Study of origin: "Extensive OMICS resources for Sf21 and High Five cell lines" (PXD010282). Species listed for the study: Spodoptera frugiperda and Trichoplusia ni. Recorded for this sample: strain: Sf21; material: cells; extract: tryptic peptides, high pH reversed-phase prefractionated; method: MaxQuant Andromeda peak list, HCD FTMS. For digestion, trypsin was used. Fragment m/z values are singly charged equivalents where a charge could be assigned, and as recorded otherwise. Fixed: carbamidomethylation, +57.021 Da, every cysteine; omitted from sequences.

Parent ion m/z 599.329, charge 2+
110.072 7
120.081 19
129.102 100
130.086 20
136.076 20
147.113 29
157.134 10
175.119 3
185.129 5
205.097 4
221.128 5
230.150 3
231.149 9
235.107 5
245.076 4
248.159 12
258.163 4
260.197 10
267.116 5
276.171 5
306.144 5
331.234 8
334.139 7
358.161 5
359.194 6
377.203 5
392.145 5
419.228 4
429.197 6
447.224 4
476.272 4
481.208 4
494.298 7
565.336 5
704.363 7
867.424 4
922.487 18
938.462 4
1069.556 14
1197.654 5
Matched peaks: 147.11 = y1 | 260.20 = y2 | 331.23 = y3 | 494.30 = y4 | 565.34 = y5 | 922.49 = y8 | 1069.56 = y9 | 276.17 = b2 | 704.36 = b6 | 867.42 = b7 | 938.46 = b8 | 129.10 = y1-H2O | 130.09 = y1-NH3 | 258.16 = b2-H2O | 1197.65 = prec | 157.13 = internal IA-CO | 185.13 = internal IA | 235.11 = internal AY | 245.08 = internal DE | 306.14 = internal AYA | 358.16 = internal DEI | 392.15 = internal FDE | 419.23 = internal IAYA | 429.20 = internal DEIA | 120.08 = Imm-F | 136.08 = Imm-Y
Suggested sequence: KFDEIAYALK (99%)
Chemical formula: C57H88N12O16; Calculated monoisotopic mass: 1196.6441 Da; Matched intensity: 81%; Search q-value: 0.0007; Taxon: Spodoptera frugiperda